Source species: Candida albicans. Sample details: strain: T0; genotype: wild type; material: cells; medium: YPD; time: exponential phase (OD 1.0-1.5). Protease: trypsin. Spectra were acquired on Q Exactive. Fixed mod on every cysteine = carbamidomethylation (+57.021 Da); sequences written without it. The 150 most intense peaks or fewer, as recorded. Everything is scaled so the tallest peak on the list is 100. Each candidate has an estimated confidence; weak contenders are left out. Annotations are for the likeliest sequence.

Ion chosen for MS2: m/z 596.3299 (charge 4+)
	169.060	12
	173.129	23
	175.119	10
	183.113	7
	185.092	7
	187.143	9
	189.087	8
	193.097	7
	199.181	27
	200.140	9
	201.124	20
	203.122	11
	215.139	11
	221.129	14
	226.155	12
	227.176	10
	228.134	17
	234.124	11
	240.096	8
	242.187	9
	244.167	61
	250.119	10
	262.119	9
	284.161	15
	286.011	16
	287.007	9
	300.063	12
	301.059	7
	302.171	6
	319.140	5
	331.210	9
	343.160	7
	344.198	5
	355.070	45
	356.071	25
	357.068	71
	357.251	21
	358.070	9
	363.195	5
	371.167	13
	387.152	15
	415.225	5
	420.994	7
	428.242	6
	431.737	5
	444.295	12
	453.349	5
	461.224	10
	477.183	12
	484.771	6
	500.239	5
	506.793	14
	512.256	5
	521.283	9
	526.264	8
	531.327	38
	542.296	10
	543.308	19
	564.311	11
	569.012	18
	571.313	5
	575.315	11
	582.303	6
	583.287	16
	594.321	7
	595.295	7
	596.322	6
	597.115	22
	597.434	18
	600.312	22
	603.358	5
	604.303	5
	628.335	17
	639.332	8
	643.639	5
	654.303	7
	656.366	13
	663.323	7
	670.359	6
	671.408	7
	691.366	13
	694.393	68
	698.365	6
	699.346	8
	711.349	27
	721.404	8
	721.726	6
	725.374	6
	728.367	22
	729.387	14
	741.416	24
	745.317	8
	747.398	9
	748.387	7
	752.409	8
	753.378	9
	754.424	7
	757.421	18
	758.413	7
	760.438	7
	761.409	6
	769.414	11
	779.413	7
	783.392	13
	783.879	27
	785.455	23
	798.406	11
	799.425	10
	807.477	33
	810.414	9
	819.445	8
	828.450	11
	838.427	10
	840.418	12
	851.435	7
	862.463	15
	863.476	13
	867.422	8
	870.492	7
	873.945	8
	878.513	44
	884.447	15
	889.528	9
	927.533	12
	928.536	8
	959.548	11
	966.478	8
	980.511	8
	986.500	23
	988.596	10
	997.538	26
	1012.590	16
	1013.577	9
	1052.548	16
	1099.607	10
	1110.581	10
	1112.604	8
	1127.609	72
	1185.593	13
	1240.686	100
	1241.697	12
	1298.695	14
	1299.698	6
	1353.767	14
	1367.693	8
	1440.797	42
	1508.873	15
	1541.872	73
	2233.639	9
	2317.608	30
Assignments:
ion	m/z
y2	244.167
y3	357.251
y5	543.308
y6	671.408
y7	785.455
y9	1012.590
y9++	506.793
y10	1127.609
y10++	564.311
y11	1240.686
y12	1353.767
y13	1440.797
y14	1541.872
b6	600.312
b7	728.367
b15++	799.425
y2-H2O	226.155
y10-NH3	1110.581
y15-NH3++	819.445
b2-NH3	169.060
b6-H2O	582.303
b6-NH3	583.287
b7-NH3	711.349
int(ITS-H2O)	284.161
int(ITS)	302.171
int(IDN)	343.160
y11 iso1	1241.697
Assignment: ANGTKQQITSIIDNLNKADLPK
Match probability: 99%
Calculated monoisotopic mass: 2381.2914 Da; Intensity explained: 30%; Bond coverage: 13 of 21; Species: Candida albicans